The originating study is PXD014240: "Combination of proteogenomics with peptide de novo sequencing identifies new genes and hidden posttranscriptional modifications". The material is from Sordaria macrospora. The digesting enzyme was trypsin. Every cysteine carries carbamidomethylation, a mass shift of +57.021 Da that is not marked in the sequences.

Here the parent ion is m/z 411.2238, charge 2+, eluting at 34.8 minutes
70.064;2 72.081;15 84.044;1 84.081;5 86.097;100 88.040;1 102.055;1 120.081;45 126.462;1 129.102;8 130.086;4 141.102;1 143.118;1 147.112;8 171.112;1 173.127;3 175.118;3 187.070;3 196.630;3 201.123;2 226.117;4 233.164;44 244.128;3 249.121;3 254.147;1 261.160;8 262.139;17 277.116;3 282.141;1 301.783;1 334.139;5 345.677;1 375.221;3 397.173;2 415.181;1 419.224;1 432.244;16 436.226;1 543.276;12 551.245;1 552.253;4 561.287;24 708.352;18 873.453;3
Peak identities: 84.044 = immonium E-18 | 84.081 = immonium K-17 | 86.097 = immonium L/I | 88.040 = immonium D | 102.055 = immonium E | 120.081 = immonium F | 129.102 = y1-18 | 130.086 = y1-17 | 143.118 = int GL-28 | 147.112 = y1 | 171.112 = int GL | 187.070 = int EG | 233.164 = a2 | 244.128 = y2-18 | 249.121 = int FE-28 | 261.160 = b2 | 262.139 = y2 | 277.116 = int FE | 334.139 = int FEG | 345.677 = y6-18^2 | 375.221 = y3 | 415.181 = int EGLD | 432.244 = y4 | 543.276 = y5-18 | 561.287 = y5 | 708.352 = y6
Call: LFEGLDK
Confidence: 0.99
Elemental formula: C38H60N8O12; Monoisotopic mass: 820.4331 Da; Precursor mass error: -0.0 ppm; Share of listed intensity explained: 87%; Protein match: Glutathione S-transferase omega-like 2 (SMACR_01776, A0A8S9A670); Location: 296-302; Order taken from the database: none